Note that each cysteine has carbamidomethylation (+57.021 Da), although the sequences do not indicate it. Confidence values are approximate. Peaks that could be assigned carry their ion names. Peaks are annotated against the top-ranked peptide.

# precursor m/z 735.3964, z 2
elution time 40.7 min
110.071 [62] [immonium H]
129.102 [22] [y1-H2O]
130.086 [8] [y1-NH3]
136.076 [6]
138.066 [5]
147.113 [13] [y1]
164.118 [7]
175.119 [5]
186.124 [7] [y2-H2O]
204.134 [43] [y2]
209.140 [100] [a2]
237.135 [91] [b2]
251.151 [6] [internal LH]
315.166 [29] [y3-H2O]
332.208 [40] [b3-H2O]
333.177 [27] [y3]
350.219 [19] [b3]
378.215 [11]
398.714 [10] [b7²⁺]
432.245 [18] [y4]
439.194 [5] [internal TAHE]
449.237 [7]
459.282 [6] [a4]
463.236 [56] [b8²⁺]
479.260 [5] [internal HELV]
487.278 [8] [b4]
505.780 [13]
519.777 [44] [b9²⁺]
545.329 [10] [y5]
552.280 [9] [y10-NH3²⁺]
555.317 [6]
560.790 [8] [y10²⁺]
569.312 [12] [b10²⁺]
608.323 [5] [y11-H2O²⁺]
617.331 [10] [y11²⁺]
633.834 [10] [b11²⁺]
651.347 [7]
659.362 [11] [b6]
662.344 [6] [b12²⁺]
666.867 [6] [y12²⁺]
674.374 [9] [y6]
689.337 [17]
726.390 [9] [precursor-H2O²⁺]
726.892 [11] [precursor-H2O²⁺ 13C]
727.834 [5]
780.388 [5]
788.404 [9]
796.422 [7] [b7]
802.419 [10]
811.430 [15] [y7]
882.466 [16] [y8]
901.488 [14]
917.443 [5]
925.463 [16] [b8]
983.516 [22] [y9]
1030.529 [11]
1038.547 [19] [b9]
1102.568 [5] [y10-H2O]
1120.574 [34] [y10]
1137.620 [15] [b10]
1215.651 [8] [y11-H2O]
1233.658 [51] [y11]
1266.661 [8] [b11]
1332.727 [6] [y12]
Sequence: HVLHTAHELVEGK - firm
Elemental formula: C65H104N20O19 | Monoisotopic mass: 1468.7787 Da | Matched intensity: 87% | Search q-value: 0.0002 | Stretches of unproven order: none

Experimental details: Protease for the digest: trypsin. Acquisition: HCD on Orbitrap Exploris 480.